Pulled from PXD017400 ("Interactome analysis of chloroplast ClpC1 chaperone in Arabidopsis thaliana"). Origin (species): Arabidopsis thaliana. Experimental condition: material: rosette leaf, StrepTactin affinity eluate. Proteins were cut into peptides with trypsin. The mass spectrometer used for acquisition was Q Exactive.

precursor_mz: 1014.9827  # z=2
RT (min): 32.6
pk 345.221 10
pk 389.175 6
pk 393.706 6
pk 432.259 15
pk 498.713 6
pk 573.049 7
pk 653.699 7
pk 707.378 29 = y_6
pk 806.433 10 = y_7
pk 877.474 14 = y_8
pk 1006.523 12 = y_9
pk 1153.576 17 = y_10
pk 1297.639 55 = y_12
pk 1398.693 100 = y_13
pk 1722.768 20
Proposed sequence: SDVSNQTGSFEAVFQSPTK
Estimated probability: 90%
Modifications: none; Precursor mass error: +3.6 ppm; Matched intensity: 76%; Precursor neutral mass: 2027.951 Da; Stretches of unproven order: S1-Q6, G8-S9, F14-K19